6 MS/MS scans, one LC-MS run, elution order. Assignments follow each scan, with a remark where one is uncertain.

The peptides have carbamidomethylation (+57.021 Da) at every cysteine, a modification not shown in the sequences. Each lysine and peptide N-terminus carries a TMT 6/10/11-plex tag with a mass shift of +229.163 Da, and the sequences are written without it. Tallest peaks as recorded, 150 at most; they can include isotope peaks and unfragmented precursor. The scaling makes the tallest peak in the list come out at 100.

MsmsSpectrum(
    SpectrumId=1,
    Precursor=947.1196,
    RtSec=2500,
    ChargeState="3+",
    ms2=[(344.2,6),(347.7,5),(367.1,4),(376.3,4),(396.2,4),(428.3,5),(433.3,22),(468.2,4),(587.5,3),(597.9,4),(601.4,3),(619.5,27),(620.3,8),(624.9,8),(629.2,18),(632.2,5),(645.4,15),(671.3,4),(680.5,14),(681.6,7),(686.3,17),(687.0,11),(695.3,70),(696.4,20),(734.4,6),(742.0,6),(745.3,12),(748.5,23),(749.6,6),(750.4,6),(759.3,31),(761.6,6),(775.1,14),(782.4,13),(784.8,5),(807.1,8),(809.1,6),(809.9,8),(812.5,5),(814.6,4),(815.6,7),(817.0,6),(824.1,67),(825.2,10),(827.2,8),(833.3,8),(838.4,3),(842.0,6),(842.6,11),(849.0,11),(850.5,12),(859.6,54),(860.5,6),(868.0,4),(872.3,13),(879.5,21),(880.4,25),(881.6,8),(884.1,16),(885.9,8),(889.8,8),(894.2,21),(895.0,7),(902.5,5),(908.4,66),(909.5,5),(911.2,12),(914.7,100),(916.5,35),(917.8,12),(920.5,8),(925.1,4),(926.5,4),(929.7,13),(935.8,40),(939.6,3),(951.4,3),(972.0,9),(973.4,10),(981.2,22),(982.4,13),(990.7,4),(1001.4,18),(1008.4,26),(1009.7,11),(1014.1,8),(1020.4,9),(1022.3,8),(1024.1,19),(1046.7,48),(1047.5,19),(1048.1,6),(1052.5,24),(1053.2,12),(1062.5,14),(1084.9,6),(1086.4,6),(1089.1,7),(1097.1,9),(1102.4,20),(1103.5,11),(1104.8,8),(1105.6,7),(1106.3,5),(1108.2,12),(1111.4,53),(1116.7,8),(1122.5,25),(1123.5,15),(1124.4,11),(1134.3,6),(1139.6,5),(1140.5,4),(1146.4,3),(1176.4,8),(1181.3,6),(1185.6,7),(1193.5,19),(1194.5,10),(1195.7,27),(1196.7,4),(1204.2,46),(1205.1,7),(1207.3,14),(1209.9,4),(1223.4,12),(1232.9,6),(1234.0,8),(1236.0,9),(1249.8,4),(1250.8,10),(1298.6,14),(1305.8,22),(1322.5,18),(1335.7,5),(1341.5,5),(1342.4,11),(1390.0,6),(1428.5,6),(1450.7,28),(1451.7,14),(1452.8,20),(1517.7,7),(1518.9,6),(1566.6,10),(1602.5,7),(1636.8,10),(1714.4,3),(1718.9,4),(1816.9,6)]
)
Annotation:
y1 +K: 376.3
y2 +G: 433.3
y4 +GE: 619.5
y5 +E: 748.5
y6 +M: 879.5
y7 +E: 1008.4
y8 +N: 1122.5
y9 +A: 1193.5
y10 +E: 1322.5
y12 +GA: 1450.7
y14 +AD: 1636.8
y16++ +QS: 926.5
b1 +K: 587.5
b5: 1116.7
b8++ +SAD: 695.3
b10 +GA: 1517.7
b10++: 759.3
b11++ +E: 824.1
b12++ +A: 859.6
b13++ +N: 916.5
b14++ +E: 981.2
b15++ +M: 1046.7
b16++ +E: 1111.4
b17++ +G: 1139.6
b18++ +E: 1204.2
y4-H2O: 601.4
b6-H2O: 1185.6
b12-H2O++: 850.5
b14-H2O++: 972.0
y5 isotope: 749.6
y8 isotope: 1123.5
y9 isotope: 1194.5
y12 isotope: 1451.7
Putative peptide: KTY[+79.9663]GQSADGAEANEMEGEGK [99%]
Modifications: phosphorylation on Y3 | Elemental formula: C107[13C]12H191N27[15N]3O45PS | Calculated monoisotopic mass: 2838.3352 Da

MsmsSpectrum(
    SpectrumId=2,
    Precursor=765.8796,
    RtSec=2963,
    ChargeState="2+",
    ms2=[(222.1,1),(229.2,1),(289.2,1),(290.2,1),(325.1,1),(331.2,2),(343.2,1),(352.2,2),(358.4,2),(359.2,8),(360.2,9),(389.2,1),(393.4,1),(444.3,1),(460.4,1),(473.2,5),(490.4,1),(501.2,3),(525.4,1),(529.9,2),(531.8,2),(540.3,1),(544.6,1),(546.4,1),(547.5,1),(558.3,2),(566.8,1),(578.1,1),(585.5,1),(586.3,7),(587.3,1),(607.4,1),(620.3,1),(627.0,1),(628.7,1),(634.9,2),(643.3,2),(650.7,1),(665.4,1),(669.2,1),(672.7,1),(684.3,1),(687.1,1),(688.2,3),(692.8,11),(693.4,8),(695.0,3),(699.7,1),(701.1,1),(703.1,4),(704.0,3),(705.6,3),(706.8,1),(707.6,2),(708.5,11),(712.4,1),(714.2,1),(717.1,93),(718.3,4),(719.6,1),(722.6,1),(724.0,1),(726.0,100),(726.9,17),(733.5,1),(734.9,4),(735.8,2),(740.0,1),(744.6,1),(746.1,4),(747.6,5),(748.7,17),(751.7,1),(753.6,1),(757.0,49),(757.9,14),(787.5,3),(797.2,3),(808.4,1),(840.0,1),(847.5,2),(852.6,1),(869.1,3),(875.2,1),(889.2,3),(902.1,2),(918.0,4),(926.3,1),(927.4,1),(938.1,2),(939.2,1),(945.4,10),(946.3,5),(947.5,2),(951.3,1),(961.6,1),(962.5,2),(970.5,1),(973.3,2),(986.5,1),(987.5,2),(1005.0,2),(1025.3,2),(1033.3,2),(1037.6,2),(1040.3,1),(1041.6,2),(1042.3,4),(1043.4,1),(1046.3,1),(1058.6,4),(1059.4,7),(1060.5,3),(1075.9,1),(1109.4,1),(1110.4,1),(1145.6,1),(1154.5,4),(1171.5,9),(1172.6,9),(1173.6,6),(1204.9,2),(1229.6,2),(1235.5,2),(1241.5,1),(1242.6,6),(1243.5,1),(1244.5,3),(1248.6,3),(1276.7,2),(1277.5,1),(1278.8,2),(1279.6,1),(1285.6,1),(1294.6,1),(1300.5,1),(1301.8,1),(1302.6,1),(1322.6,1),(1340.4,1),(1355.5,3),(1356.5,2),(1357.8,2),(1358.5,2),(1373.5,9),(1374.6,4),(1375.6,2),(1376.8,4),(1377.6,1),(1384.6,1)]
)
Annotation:
y4: 360.2
y5 +I: 473.2
y9: 945.4
y10 +N: 1059.4
b1 +E: 359.2
b3 +LN: 586.3
b4 +G: 643.3
b8: 1171.5
b9 +A: 1242.6
y10-NH3: 1042.3
precursor-H2O++: 757.0
b3 isotope: 587.3
y9 isotope: 946.3
y10-NH3 isotope: 1043.4
y10 isotope: 1060.5
b9 isotope: 1243.5
Putative peptide: ELNGTY[+79.9663]AIAGGR [95%]; else ELNGT[+79.9663]YAIAGGR [5%]
Positional isomers that this scan does not fully resolve.
Modifications: phosphorylation on Y6 | Elemental formula: C60[13C]4H105N17[15N]O23P | Calculated monoisotopic mass: 1529.7442 Da

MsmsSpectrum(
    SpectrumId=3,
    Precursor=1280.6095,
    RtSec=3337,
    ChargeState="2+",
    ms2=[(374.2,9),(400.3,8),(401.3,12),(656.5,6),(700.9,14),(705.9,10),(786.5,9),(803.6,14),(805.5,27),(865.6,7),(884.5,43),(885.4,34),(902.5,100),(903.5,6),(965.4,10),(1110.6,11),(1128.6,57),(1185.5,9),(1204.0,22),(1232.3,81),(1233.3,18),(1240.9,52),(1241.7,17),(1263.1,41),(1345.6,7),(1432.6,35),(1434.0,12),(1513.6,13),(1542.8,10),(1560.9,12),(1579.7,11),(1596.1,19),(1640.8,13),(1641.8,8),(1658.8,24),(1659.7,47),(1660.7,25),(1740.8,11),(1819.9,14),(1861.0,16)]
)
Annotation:
y3 +PQR: 400.3
y11: 1345.6
y12 +S: 1432.6
y14 +PE: 1658.8
b2 +SG: 374.2
b6: 803.6
b7 +V: 902.5
b9 +PE: 1128.6
b15: 1861.0
y15-NH3: 1740.8
b6-NH3: 786.5
b7-H2O: 884.5
b9-H2O: 1110.6
b12-NH3: 1542.8
b7 isotope: 903.5
Putative peptide: SGQSLTVPESTY[+79.9663]TSIQGDPQR [65%]; else SGQSLTVPEST[+79.9663]YTSIQGDPQR [15%]; else SGQSLTVPESTYT[+79.9663]SIQGDPQR [5%]
Positional isomers that this scan does not fully resolve.

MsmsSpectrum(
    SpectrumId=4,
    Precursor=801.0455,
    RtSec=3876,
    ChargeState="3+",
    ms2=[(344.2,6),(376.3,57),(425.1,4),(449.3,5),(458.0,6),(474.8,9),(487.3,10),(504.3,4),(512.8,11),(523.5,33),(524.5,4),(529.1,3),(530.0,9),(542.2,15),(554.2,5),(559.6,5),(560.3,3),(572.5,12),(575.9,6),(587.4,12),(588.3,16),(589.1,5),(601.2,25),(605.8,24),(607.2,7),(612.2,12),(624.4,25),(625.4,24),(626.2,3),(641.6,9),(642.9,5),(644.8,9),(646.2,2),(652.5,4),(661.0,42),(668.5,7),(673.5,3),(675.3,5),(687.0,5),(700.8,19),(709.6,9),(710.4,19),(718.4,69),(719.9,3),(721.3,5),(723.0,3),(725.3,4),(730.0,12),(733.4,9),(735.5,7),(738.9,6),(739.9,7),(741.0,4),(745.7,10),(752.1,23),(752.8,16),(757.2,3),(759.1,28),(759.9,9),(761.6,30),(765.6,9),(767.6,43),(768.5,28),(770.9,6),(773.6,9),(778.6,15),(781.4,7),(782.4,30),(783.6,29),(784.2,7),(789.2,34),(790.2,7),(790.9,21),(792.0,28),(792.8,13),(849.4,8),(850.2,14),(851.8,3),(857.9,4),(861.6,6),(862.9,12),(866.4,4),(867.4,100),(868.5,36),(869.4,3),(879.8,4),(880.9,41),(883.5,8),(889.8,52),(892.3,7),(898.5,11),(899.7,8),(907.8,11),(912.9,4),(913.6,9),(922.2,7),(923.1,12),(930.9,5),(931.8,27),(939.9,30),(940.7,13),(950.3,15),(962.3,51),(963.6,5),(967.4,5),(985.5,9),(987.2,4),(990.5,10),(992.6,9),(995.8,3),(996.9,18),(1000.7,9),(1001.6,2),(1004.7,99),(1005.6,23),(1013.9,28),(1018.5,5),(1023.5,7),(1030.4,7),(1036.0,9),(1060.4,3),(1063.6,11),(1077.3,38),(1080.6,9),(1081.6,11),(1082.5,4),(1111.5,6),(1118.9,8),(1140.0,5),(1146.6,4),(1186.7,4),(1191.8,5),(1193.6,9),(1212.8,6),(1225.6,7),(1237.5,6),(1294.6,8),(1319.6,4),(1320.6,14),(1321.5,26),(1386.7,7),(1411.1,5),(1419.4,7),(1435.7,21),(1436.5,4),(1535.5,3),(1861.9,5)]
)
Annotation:
y1 +K: 376.3
y2 +F: 523.5
y3 +T: 624.4
y4 +Y[+79.9663]: 867.4
y6 +DV: 1081.6
y7++ +E: 605.8
y10++ +TDN: 770.9
y13++ +GSE: 907.8
b3 +GSL: 487.3
b4 +T: 588.3
b7 +GSE: 861.6
b8 +T: 962.3
b9 +D: 1077.3
b10 +N: 1191.8
b11 +E: 1320.6
b11++: 661.0
b12 +D: 1435.7
b12++: 718.4
b13++ +V: 767.6
b14++ +Y[+79.9663]: 889.8
b15++ +T: 939.9
y4-H2O: 849.4
y6-H2O: 1063.6
y7-NH3: 1193.6
b10-H2O++: 587.4
b12-H2O++: 709.6
b13-H2O++: 759.1
b16-H2O++: 1004.7
y2 isotope: 524.5
y4 isotope: 868.5
y6 isotope: 1082.5
Putative peptide: GSLTGSETDNEDVY[+79.9663]TFK [99%]
Modifications: phosphorylation on Y14 | Elemental formula: C95[13C]8H160N21[15N]2O40P | Calculated monoisotopic mass: 2400.1140 Da

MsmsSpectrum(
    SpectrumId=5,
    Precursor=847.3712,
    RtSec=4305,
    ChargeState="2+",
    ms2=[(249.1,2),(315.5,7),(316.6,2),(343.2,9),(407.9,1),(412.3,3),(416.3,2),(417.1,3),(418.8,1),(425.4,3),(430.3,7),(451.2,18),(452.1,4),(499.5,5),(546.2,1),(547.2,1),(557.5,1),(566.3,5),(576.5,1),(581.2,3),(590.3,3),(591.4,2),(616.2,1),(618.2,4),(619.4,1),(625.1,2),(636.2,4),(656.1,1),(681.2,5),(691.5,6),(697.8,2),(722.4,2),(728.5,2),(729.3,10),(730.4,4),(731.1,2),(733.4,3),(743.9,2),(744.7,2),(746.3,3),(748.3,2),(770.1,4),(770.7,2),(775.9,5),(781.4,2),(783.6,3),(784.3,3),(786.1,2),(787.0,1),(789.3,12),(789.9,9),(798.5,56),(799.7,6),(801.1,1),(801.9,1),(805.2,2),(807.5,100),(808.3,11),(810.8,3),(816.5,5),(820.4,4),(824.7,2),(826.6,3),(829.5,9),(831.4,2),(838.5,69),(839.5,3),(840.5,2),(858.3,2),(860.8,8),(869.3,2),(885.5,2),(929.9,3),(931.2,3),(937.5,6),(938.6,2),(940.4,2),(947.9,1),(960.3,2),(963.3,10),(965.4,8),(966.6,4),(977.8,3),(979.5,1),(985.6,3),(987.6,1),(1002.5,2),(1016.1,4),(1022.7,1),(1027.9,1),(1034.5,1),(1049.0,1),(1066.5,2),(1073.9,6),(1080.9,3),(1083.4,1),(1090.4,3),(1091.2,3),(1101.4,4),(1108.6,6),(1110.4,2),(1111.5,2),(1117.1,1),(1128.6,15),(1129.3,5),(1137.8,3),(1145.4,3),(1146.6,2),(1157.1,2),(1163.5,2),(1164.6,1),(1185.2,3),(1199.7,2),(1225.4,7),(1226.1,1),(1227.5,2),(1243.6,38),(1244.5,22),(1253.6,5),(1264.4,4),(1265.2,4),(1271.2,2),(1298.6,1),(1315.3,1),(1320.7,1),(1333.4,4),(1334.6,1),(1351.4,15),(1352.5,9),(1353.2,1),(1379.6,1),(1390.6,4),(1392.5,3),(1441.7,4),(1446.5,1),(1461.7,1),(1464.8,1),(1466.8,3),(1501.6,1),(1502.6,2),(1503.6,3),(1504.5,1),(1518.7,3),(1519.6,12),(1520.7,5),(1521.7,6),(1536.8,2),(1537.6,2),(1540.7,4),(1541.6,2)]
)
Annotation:
y3 +FER: 451.2
y4 +D: 566.3
y5 +Y: 729.3
y7 +Y[+79.9663]E: 1101.4
y8 +Y: 1264.4
y9 +S: 1351.4
b1 +L: 343.2
b2 +S: 430.3
b5 +YY[+79.9663]E: 965.4
b6 +Y: 1128.6
b7 +D: 1243.6
b8 +F: 1390.6
b9 +E: 1519.6
y9-H2O: 1333.4
b2-H2O: 412.3
b7-H2O: 1225.4
precursor-H2O++: 838.5
y3 isotope: 452.1
y5 isotope: 730.4
b5 isotope: 966.6
b7 isotope: 1244.5
y9 isotope: 1352.5
b9 isotope: 1520.7
Putative peptide: LSYY[+79.9663]EYDFER [85%]; else LSY[+79.9663]YEYDFER [15%]
Positional isomers that this scan does not fully resolve.
Modifications: phosphorylation on Y4 | Elemental formula: C73[13C]4H106N14[15N]O26P | Calculated monoisotopic mass: 1692.7276 Da

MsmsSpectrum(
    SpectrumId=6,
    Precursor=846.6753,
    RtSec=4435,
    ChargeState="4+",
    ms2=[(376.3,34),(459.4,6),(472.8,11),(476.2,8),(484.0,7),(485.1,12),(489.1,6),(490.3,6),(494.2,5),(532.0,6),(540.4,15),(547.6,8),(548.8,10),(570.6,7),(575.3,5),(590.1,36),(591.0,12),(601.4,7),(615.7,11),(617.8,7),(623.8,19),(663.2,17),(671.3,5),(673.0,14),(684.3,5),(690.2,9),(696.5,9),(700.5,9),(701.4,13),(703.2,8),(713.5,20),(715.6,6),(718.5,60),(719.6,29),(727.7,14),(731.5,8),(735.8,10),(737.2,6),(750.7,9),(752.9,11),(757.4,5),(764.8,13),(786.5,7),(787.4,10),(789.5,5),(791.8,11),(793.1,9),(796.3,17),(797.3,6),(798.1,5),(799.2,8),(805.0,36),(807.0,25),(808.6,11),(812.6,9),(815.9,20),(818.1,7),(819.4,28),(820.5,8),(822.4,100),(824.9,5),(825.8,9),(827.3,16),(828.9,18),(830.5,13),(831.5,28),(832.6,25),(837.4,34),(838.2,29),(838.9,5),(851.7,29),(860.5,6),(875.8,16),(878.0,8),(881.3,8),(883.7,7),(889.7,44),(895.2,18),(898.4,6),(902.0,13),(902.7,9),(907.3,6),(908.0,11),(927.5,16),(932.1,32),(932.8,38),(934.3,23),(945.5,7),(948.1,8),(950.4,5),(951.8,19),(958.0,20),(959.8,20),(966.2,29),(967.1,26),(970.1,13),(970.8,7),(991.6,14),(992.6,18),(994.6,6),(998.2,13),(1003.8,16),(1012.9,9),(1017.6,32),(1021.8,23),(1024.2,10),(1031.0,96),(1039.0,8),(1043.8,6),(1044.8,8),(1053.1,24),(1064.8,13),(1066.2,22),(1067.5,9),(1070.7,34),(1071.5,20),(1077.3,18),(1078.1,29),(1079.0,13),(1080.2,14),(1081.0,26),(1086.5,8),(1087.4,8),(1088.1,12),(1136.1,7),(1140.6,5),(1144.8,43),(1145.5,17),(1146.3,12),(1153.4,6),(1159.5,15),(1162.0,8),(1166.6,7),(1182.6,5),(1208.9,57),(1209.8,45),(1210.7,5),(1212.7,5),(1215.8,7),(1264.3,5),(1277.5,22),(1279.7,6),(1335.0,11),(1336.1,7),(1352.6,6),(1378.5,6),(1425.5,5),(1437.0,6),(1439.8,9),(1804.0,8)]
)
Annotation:
y1 +K: 376.3
y3 +TI: 590.1
y4 +Q: 718.5
y5 +I: 831.5
y6++ +H: 485.1
y7++ +Q: 548.8
y14++: 970.8
y16++ +NT: 1078.1
b3 +SAA: 459.4
b6++ +Y[+79.9663]ER: 494.2
b11++: 787.4
b16++: 1080.2
b17++ +E: 1144.8
b18++ +Q: 1208.9
b20+++ +HI: 889.7
b21+++ +Q: 932.1
y4-H2O: 700.5
y4-NH3: 701.4
b4-H2O: 684.3
y19++ or b19++: 1277.5
y3 isotope: 591.0
y4 isotope: 719.6
Putative peptide: SAAY[+79.9663]ERLENTEDIEEVEQHIQTIK [85%]; else SAAYERLENT[+79.9663]EDIEEVEQHIQTIK [10%]
Positional isomers that this scan does not fully resolve.
Modifications: phosphorylation on Y4 | Elemental formula: C137[13C]8H234N35[15N]2O53P | Calculated monoisotopic mass: 3382.6699 Da

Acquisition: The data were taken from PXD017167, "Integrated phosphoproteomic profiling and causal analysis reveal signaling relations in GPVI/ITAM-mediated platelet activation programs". The sample comes from Homo sapiens. Sample conditions: material: washed platelets; clinical group: healthy; extract: phosphotyrosine immunoaffinity enriched peptides. Digestion protease: trypsin. Precursors were fragmented using CID; instrument: Orbitrap Fusion ETD. Fragments were measured at unit resolution, so match them within 0.5 m/z.